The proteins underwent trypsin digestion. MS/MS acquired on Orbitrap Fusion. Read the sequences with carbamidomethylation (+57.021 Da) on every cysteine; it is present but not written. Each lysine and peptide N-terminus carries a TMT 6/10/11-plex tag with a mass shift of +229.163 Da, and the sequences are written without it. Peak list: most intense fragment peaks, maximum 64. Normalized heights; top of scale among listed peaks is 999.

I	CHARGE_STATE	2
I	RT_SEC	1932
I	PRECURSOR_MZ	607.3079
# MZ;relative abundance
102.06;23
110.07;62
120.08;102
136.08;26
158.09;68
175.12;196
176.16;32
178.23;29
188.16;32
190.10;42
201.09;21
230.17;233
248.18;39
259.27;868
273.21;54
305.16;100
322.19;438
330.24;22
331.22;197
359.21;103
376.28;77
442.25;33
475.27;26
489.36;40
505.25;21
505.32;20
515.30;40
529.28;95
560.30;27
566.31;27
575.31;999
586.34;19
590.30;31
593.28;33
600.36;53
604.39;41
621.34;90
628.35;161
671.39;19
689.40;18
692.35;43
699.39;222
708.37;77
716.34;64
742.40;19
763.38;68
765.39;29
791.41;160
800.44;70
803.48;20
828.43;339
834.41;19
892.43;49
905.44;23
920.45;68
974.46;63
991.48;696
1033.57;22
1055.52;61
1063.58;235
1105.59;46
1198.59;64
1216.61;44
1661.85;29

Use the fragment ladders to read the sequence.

The precursor, m/z 607.3079 with charge state 2+, has neutral mass 1212.601 Da.

In the y series, reading runs from the C-terminus and begins at water plus a proton (19.018):
y1 175.12: +156.10 = R
y2 322.19: +147.07 = F
y(n) 621.34: +299.15 = perhaps L/I + W (order unknown)
y(n) 708.37: +87.03 = S
Spacing between the final y ion and MH+: 505.24 = perhaps E + M(+15.99), after taking off the terminal +229.16 (order unknown)

b series, N-terminal residue first, counted from a proton (1.007):
b1 359.21: +358.20 = E with the terminal +229.16
b3 593.28: +234.07 = perhaps M(+15.99) + S (order unknown)
b4 692.35: +99.07 = V
b5 763.38: +71.03 = A
b6 892.43: +129.05 = E
Remainder from the last b ion to MH+ minus water: 303.17 = perhaps F + R (order unknown)

Across the two ladders, b 359.21 to the complement of y 708.37: 147.04 = M(+15.99)

Assigned peptide EM(ox)SVAEFR, theoretical mass 1212.601 Da.

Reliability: 0.99
Ions assigned: 102.06 E immonium | 120.08 F immonium | 158.09 y1-NH3 | 175.12 y1 | 230.17 cleaved tag | 305.16 y2-NH3 | 322.19 y2 | 331.22 a1 | 359.21 b1 | 442.25 b2-CH4SO | 505.25 y4-NH3 | 529.28 b3-CH4SO | 575.31 precursor-CH4SO^2+ | 593.28 b3 | 621.34 y5 | 628.35 b4-CH4SO | 692.35 b4 | 699.39 b5-CH4SO | 708.37 y6 | 763.38 b5 | 791.41 y7-CH4SO | 828.43 b6-CH4SO | 892.43 b6